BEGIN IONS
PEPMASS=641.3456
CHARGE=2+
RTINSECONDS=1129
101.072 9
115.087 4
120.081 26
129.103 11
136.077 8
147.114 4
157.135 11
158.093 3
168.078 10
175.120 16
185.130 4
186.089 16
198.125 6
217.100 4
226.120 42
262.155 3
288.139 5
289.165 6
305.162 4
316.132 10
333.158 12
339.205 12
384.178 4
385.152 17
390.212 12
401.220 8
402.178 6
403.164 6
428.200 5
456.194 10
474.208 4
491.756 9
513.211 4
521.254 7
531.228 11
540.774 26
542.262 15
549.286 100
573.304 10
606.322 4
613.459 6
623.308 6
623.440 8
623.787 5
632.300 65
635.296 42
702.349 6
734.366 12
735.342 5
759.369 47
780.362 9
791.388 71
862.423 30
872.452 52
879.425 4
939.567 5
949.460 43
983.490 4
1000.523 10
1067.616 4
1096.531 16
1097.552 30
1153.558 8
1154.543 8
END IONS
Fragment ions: {"175.120": "y1 +R", "401.220": "y3 +PE", "573.304": "y5 +TA", "702.349": "y6 +E", "759.369": "y7 +G", "872.452": "y8 +L", "1000.523": "y9 +Q", "1097.552": "y10 +P", "549.286": "y10^2", "185.130": "b2 +AL", "158.093": "y1-NH3", "983.490": "y9-NH3", "491.756": "y9-H2O^2", "540.774": "y10-NH3^2", "157.135": "a2", "339.205": "internal-LPQ", "101.072": "immonium Q"}
Peptide candidates:
1. ALPQLGETAPER (confident)
Mods: none
Elemental formula: C55H92N16O19
Precursor error: +3.3 ppm
Intensity explained: 37%
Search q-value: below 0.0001
Species: Acididesulfobacillus acetoxydans
Residues the ladder does not order: A1-L2, T8-A9, P10-E11
Probably co-isolated: QGFSAGVNMTGGR, charge 2, m/z 641.31; its peaks: b2 186.089, y3 289.165, b3 333.158, y4 390.212, y5 521.254, y6 635.296, y7 734.366, y8 791.388, y9 862.423, y10 949.460, y11 1096.531, y12 1153.558

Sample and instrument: Biological source: Acididesulfobacillus acetoxydans. Conditions of this sample: strain: DSM 29876; material: cells; medium: anoxic basal medium with glycerol and yeast extract; time: mid-exponential phase; treatment: nitrate as electron acceptor (20 mM nitrate). The protease used was trypsin. For these measurements the instrument was Orbitrap Exploris 480 and fragmentation was done by HCD.